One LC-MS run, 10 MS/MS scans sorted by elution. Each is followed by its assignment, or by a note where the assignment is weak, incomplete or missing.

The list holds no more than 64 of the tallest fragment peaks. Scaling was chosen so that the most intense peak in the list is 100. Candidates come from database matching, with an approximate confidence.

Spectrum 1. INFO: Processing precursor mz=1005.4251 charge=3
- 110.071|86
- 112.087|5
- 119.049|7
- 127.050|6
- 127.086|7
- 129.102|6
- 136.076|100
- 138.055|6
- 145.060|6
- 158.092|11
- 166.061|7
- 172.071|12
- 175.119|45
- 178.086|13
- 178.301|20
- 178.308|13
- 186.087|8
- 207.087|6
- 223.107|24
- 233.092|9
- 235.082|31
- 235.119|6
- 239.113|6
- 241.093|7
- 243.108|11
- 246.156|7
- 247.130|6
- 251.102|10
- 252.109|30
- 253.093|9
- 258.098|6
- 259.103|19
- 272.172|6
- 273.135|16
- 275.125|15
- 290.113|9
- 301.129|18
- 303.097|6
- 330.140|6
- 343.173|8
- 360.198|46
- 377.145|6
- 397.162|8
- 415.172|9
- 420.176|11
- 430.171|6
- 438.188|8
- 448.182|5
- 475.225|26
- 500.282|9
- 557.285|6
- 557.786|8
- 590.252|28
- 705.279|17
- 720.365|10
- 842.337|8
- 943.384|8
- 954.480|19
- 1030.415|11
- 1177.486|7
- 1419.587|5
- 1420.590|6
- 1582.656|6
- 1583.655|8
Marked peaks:
| m/z | ion |
|---|---|
| 110.07 | Imm-H |
| 112.09 | Imm-R-17 |
| 127.05 | internal SG-18 |
| 136.08 | Imm-Y |
| 145.06 | internal SG |
| 158.09 | y1-17 |
| 172.07 | internal GN |
| 175.12 | y1 |
| 186.09 | internal NA |
| 223.11 | a2 |
| 233.09 | b2-18 |
| 239.11 | internal TH |
| 241.09 | internal SGN-18 |
| 243.11 | internal NQ |
| 246.16 | y2 |
| 247.13 | internal HH-28 |
| 251.10 | b2 |
| 253.09 | internal HD |
| 259.10 | internal SGN |
| 273.14 | internal YH-28 |
| 275.13 | internal HH |
| 290.11 | b3-18 |
| 301.13 | internal YH |
| 330.14 | internal SGNA |
| 343.17 | y3-17 |
| 360.20 | y3 |
| 415.17 | internal HYN |
| 430.17 | internal EYH |
| 438.19 | internal YHH |
| 475.23 | y4 |
| 590.25 | y5 |
| 705.28 | y6 |
| 842.34 | y7 |
| 943.38 | y8 |
| 1030.42 | y9 |
| 1177.49 | y10 |
| 1419.59 | y12 |
| 1420.59 | y12 M+1 |
| 1582.66 | y13 |
| 1583.66 | y13 M+1 |
Peptide candidates:
1. YSGNAGNSLEYHHYNQFSTHDDDNAR picked at isotope +2 [high]
Elemental formula: C127H174N40O47; From protein: Fibrinogen C-terminal domain-containing protein (O3P69_005763, A0AAW0U822)

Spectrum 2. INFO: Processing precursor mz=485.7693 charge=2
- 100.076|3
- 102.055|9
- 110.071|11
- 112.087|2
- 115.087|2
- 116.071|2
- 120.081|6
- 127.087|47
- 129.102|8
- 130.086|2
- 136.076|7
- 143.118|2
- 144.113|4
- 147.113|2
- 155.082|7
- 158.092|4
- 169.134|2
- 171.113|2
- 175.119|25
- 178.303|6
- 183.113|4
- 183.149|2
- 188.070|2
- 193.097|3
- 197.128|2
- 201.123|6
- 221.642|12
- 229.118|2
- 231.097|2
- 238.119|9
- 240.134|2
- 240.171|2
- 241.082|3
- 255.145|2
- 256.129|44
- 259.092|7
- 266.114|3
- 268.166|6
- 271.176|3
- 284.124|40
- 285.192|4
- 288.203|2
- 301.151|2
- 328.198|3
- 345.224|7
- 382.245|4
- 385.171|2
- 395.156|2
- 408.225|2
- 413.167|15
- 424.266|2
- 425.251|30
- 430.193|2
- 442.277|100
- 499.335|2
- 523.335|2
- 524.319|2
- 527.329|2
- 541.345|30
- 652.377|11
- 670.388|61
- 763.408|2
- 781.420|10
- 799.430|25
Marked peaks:
| m/z | ion |
|---|---|
| 102.06 | Imm-E |
| 112.09 | Imm-R-17 |
| 127.09 | internal PG-28 |
| 143.12 | internal GL-28 |
| 144.11 | a1 |
| 155.08 | internal PG |
| 158.09 | y1-17 |
| 169.13 | internal VP-28 |
| 171.11 | internal GL |
| 175.12 | y1 |
| 197.13 | internal VP |
| 201.12 | internal EV-28 |
| 221.64 | y4^2 |
| 229.12 | internal EV |
| 231.10 | internal EE-28 |
| 241.08 | internal EE-18 |
| 256.13 | b4-18^2 |
| 259.09 | internal EE |
| 268.17 | internal PGL |
| 271.18 | y5^2 |
| 284.12 | b2-17 |
| 288.20 | y2 |
| 301.15 | b2 |
| 328.20 | y3-17 |
| 345.22 | y3 |
| 413.17 | b3-17 |
| 424.27 | y4-18 |
| 425.25 | y4-17 |
| 430.19 | b3 |
| 442.28 | y4 |
| 524.32 | y5-17 |
| 541.35 | y5 |
| 652.38 | y6-18 |
| 670.39 | y6 |
| 781.42 | y7-18 |
| 799.43 | y7 |
Peptide candidates:
1. K[Carbamyl]EEVPGLR [fairly high]
2. [Carbamyl]-KEEVPGLR [very low]
Elemental formula: C41H71N13O14; Error: -0.3 ppm; From protein: Protein disulfide-isomerase (O3P69_013689, A0AAW0SPC2)

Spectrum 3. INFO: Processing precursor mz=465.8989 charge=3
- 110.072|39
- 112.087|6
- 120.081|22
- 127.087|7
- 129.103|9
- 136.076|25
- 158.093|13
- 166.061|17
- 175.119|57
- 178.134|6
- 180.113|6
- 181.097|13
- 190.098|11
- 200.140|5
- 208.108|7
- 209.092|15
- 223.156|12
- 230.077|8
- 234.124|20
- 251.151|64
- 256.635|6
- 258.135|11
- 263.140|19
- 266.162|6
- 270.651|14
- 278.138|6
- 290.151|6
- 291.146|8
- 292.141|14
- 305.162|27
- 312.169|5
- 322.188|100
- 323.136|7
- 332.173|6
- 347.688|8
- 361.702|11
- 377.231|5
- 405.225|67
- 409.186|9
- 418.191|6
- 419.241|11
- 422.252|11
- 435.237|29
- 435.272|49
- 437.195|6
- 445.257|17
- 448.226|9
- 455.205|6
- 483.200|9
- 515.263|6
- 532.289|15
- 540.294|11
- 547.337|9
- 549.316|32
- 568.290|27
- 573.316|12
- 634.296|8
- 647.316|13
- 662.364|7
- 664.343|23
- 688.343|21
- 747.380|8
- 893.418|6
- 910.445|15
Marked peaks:
| m/z | ion |
|---|---|
| 110.07 | Imm-H |
| 112.09 | Imm-R-17 |
| 120.08 | Imm-F |
| 136.08 | Imm-Y |
| 158.09 | y1-17 |
| 175.12 | y1 |
| 223.16 | a2 |
| 230.08 | internal DN |
| 251.15 | b2 |
| 305.16 | y2-17 |
| 322.19 | y2 |
| 405.23 | b3-17 |
| 422.25 | b3 |
| 435.27 | y3 |
| 532.29 | y4-17 |
| 549.32 | y4 |
| 568.29 | b4-17 |
| 647.32 | y5-17 |
| 664.34 | y5 |
| 747.38 | y6-64 |
| 910.45 | y7-64 |
Peptide candidates:
1. LHK[Carbamyl]YM[Oxidation]DNIFR [fairly high]
Elemental formula: C62H94N18O17S; Error: -1.2 ppm

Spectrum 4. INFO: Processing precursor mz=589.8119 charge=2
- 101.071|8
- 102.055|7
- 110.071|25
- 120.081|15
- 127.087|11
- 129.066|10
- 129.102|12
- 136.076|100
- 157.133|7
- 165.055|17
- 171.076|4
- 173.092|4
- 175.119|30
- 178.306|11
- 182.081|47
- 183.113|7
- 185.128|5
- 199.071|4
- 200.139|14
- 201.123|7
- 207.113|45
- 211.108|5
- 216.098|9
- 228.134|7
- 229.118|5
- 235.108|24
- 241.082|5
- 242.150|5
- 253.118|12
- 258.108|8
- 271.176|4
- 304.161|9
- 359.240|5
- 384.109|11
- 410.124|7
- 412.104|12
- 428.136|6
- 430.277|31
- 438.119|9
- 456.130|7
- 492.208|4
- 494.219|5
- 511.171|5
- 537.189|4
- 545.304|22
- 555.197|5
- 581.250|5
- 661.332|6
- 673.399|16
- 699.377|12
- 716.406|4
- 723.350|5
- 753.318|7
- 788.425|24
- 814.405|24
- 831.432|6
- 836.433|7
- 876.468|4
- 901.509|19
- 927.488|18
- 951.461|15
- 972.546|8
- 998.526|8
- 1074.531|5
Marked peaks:
| m/z | ion |
|---|---|
| 136.08 | Imm-Y |
| 175.12 | y1 |
| 258.11 | internal DAA |
| 271.18 | y2-17 |
| 359.24 | y3 |
| 430.28 | y4 |
| 545.30 | y5 |
| 673.40 | y6 |
| 788.43 | y7 |
| 901.51 | y8 |
| 972.55 | y9 |
Peptide candidates:
1. [Carbamyl]-YALDKDAALR [low]
2. YALDK[Carbamyl]DAALR [low]
From protein: Voltage-dependent anion-selective channel protein 3 (O3P69_020226, A0AAW0TLF0)

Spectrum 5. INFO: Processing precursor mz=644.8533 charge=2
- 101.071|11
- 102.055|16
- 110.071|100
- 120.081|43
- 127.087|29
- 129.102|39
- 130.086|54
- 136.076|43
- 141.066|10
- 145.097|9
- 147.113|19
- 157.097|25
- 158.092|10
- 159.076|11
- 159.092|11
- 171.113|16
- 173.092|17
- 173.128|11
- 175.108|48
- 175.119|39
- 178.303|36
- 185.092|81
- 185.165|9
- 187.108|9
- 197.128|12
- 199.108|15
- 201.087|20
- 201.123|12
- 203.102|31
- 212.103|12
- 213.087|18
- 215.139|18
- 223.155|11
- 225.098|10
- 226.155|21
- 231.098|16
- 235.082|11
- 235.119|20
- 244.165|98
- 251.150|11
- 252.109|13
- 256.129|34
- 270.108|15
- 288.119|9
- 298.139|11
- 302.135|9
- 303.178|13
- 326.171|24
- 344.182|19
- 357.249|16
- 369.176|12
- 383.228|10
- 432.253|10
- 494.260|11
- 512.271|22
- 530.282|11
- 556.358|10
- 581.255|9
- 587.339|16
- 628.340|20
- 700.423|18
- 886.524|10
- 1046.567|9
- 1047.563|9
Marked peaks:
| m/z | ion |
|---|---|
| 102.06 | Imm-E |
| 129.10 | y1-18 |
| 130.09 | y1-17 |
| 147.11 | y1 |
| 175.11 | a2 |
| 185.09 | b2-18 |
| 203.10 | b2 |
| 226.16 | y2-18 |
| 244.17 | y2 |
| 256.13 | b3-18 |
| 270.11 | internal AES-18 |
| 288.12 | internal AES |
| 302.14 | internal TAE |
| 326.17 | internal ITE-18 |
| 344.18 | internal ITE |
| 357.25 | y3 |
| 587.34 | y5 |
| 700.42 | y6 |
| 886.52 | y8 |
Peptide candidates:
1. TTAESVITEIPK [high]
Elemental formula: C56H97N13O21; Error: -0.1 ppm

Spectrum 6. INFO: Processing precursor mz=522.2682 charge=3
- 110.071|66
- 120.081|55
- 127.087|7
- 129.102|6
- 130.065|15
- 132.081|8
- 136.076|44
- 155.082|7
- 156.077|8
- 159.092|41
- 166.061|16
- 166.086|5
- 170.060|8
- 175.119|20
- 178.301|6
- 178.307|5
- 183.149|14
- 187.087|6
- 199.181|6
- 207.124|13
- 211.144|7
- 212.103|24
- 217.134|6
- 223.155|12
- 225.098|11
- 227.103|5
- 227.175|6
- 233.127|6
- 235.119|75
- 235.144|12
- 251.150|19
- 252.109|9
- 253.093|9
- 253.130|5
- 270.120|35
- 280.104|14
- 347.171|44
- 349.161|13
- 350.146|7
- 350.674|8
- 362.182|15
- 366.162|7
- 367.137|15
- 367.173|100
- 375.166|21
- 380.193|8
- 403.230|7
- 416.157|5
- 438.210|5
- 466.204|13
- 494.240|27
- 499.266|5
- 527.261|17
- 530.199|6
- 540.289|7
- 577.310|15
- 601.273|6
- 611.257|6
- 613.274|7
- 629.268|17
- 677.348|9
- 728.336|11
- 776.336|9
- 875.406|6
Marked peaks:
| m/z | ion |
|---|---|
| 110.07 | Imm-H |
| 120.08 | Imm-F |
| 136.08 | Imm-Y |
| 235.14 | a2 |
| 252.11 | y2-18 |
| 253.09 | y2-17 |
| 270.12 | y2 |
| 349.16 | y3-18 |
| 350.15 | y3-17 |
| 367.14 | internal NHN[Deamidated] |
| 367.17 | y3 |
| 438.21 | b7^2 |
| 466.20 | internal NHN[Deamidated]V |
| 530.20 | internal YNHN[Deamidated] |
| 577.31 | y5 |
| 601.27 | a5 |
| 611.26 | b5-18 |
| 629.27 | b5 |
| 728.34 | b6 |
| 875.41 | b7 |
Peptide candidates:
1. VYNHN[Deamidated]VFIPIPHN [medium]
2. VYN[Deamidated]HNVFIPIPHN [very low]

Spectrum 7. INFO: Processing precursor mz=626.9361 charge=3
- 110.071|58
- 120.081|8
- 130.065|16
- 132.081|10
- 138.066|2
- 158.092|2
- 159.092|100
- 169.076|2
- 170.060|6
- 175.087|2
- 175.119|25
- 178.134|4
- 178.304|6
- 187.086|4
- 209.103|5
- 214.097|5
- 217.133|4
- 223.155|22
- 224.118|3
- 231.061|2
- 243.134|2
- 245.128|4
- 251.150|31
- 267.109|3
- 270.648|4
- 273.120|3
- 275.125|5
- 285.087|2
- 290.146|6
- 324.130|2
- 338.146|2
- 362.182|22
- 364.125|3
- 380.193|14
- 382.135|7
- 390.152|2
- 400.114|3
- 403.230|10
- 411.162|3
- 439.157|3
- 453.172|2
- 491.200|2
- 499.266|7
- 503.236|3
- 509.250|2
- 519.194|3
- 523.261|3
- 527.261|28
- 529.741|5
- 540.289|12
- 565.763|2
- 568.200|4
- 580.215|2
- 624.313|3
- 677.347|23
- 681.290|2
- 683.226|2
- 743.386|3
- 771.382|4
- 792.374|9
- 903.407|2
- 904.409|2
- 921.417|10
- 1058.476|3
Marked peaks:
| m/z | ion |
|---|---|
| 110.07 | Imm-H |
| 120.08 | Imm-F |
| 158.09 | y1-17 |
| 159.09 | Imm-W |
| 175.12 | y1 |
| 209.10 | internal AH |
| 223.16 | internal HI-28 |
| 231.06 | internal DD |
| 251.15 | internal HI |
| 267.11 | internal HE |
| 270.65 | y4^2 |
| 273.12 | y2-17 |
| 275.13 | internal HH |
| 290.15 | y2 |
| 324.13 | internal DAH |
| 338.15 | internal AHE |
| 364.13 | internal HED-18 |
| 382.14 | internal HED |
| 390.15 | internal DHH |
| 403.23 | y3 |
| 439.16 | internal DDAH |
| 453.17 | internal DAHE |
| 503.24 | internal DHHI |
| 519.19 | internal HEDH |
| 523.26 | y4-17 |
| 529.74 | y8^2 |
| 540.29 | y4 |
| 677.35 | y5 |
| 792.37 | y6 |
| 903.41 | y7-18 |
| 904.41 | y7-18 M+1 |
| 921.42 | y7 |
| 1058.48 | y8 |
Peptide candidates:
1. FWWDDAHEDHHIDR [high]
Elemental formula: C85H107N25O25; Error: -0.3 ppm

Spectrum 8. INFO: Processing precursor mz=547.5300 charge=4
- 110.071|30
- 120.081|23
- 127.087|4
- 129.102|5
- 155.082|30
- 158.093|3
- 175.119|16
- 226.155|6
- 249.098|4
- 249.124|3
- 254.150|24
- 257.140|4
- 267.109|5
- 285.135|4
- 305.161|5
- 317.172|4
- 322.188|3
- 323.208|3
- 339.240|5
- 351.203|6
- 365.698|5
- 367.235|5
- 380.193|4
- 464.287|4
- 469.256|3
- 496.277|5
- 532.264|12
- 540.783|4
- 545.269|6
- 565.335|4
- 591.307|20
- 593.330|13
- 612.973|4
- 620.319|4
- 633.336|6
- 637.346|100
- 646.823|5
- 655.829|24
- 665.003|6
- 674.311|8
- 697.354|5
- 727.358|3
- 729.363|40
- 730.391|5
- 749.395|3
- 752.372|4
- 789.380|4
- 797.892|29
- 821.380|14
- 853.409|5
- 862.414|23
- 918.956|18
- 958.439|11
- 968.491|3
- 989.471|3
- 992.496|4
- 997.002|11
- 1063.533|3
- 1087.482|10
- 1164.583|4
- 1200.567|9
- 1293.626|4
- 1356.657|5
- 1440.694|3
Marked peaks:
| m/z | ion |
|---|---|
| 110.07 | Imm-H |
| 120.08 | Imm-F |
| 127.09 | internal PG-28 |
| 155.08 | internal PG |
| 158.09 | y1-17 |
| 175.12 | y1 |
| 249.10 | internal EH-18 |
| 254.15 | internal PGV |
| 257.14 | internal HF-28 |
| 267.11 | internal EH |
| 285.14 | internal HF |
| 305.16 | y2-17 |
| 322.19 | y2 |
| 323.21 | a4 |
| 351.20 | b4 |
| 365.70 | b7^2 |
| 367.24 | internal PGVL |
| 380.19 | internal LEH |
| 464.29 | b5 |
| 469.26 | y3 |
| 496.28 | internal PGVLE |
| 532.26 | y13^3 |
| 540.78 | y9^2 |
| 545.27 | b10-18^2 |
| 565.34 | a6 |
| 591.31 | y10^2 |
| 593.33 | b6 |
| 612.97 | y15^3 |
| 620.32 | y5-17 |
| 633.34 | internal PGVLEH |
| 637.35 | y5 |
| 646.82 | y11-18^2 |
| 655.83 | y11^2 |
| 665.00 | y17^3 |
| 697.35 | y18^3 |
| 729.36 | y12^2 |
| 730.39 | b7 |
| 752.37 | y6 |
| 789.38 | y13-17^2 |
| 797.89 | y13^2 |
| 853.41 | y14-18^2 |
| 862.41 | y14^2 |
| 918.96 | y15^2 |
| 968.49 | y16^2 |
| 992.50 | y8-17 |
| 997.00 | y17^2 |
| 1063.53 | y9-17 |
| 1164.58 | y10-17 |
| 1293.63 | y11-17 |
| 1440.69 | y12-17 |
Peptide candidates:
1. PPGVLEHFETATRDPAFFR [high]
Elemental formula: C101H147N27O28; Error: +0.0 ppm

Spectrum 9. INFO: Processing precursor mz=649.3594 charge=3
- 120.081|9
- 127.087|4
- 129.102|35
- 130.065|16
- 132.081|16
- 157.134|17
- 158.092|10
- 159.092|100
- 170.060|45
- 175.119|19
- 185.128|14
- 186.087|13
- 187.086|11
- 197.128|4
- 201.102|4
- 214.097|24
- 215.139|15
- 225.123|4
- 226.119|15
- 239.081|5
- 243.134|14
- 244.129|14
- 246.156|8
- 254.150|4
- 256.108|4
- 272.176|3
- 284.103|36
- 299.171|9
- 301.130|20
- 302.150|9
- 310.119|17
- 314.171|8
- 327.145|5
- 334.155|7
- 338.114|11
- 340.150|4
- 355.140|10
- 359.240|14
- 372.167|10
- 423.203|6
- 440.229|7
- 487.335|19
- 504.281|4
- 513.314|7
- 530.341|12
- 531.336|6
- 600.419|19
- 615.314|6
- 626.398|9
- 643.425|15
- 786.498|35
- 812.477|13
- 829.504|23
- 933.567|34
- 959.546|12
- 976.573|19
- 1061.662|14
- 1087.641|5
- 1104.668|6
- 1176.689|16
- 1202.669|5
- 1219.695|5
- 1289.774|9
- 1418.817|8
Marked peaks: -
Peptide candidates: no confident match

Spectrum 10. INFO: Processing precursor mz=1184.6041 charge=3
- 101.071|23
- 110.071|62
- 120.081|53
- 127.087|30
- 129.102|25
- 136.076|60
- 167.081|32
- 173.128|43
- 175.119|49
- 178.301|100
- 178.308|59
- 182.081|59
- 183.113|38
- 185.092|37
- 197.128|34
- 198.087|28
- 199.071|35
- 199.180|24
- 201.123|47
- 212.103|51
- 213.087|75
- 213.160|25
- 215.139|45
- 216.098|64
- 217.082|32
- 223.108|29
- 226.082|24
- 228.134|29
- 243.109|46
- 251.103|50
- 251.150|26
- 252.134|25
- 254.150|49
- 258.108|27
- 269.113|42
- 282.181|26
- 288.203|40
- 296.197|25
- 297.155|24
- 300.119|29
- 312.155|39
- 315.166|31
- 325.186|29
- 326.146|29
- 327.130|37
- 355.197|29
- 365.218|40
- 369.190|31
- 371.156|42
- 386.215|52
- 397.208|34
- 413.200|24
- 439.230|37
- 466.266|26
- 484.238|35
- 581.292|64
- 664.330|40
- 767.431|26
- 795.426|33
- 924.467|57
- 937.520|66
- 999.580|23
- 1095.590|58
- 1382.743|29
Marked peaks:
| m/z | ion |
|---|---|
| 136.08 | Imm-Y |
| 175.12 | y1 |
| 251.10 | a2 |
| 369.19 | y3-17 |
| 386.22 | y3 |
| 937.52 | y8 |
| 1095.59 | y10 |
| 1382.74 | y13 |
Peptide candidates:
1. DYTNPSLPTGDPALDSALAIGVSSISAPNLNLPNR picked at isotope +1 [low]

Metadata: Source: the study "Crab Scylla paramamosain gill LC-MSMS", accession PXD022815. Organism: Scylla paramamosain. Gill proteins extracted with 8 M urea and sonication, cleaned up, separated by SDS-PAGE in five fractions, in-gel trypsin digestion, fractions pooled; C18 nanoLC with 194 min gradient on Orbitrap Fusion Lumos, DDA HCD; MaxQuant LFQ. Digestion of the proteins employed trypsin. Acquisition: HCD on Orbitrap Fusion Lumos.